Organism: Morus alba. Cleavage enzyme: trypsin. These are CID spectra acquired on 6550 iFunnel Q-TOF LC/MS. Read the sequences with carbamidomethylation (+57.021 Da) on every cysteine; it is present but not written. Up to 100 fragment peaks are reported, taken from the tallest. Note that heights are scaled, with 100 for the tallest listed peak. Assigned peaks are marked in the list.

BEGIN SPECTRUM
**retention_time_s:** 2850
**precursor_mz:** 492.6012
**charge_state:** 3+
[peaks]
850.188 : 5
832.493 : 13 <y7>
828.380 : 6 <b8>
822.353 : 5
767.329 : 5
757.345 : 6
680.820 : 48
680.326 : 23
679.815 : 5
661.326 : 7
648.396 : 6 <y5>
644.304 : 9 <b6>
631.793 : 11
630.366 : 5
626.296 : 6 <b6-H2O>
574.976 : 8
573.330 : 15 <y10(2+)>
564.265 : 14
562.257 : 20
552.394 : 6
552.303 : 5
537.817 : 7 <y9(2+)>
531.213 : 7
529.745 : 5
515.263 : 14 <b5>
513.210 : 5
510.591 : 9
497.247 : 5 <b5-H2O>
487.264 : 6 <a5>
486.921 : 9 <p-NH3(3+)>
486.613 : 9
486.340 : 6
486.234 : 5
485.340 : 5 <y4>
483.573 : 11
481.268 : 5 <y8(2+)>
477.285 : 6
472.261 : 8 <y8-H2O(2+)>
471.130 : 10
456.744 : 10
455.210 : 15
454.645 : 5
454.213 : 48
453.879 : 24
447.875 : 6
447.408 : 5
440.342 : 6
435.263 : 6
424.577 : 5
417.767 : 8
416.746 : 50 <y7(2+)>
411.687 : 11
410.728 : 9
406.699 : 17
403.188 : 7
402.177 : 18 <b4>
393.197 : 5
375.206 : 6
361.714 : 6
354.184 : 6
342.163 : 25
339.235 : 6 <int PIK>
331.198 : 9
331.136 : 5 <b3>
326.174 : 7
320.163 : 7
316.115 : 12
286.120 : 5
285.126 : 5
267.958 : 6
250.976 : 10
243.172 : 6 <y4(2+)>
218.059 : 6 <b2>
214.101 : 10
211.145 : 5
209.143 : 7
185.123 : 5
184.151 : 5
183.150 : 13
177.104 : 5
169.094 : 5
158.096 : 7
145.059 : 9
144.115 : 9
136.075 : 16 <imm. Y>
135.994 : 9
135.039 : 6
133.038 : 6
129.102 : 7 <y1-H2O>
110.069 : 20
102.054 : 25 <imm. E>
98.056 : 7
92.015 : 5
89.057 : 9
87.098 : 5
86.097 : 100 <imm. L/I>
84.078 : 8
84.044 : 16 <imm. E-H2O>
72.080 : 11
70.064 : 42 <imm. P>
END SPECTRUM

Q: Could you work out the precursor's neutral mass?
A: 1474.782 Da, from (m/z − 1.00728) × 3.

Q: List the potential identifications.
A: CGIAIEPSYPIKK, 99%